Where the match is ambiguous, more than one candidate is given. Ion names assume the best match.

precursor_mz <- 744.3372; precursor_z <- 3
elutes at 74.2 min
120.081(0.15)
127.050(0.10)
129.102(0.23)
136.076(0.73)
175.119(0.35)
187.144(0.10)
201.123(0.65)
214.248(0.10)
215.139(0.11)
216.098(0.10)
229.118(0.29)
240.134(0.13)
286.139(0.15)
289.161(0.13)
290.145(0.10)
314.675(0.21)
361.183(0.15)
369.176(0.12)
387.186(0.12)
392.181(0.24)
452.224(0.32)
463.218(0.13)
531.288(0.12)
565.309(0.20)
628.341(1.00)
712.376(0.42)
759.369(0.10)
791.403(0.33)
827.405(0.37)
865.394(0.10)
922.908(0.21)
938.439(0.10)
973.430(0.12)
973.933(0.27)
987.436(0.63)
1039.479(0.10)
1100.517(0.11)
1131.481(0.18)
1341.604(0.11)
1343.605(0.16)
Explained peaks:
175.119 → y1
289.161 → y2
452.224 → y3
565.309 → y4
712.376 → y5
827.405 → y6
987.436 → y7
1100.517 → y8
1343.605 → y10
865.394 → y13 2+
922.908 → y14 2+
973.430 → y15 2+
286.139 → b3
387.186 → b4
1131.481 → b10
369.176 → b4-H2O
187.144 → internal LT-CO
201.123 → internal DL-CO
215.139 → internal LT
229.118 → internal DL
120.081 → imm F
136.076 → imm Y
973.933 → y15 2+ M+1
Best hit: GDLTDEEKDQIC(cam)DFLYNR
Match probability: 0.99
Elemental formula: C94H143N25O36S | Theoretical neutral mass: 2229.9848 Da | Precursor error: +2.2 ppm | Explained intensity: 64% | Cleavages seen: 12 of 17 | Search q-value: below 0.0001

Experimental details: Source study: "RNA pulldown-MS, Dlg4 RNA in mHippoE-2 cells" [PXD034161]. The sample was obtained from Mus musculus. enzyme=trypsin. The instrument was Q Exactive HF.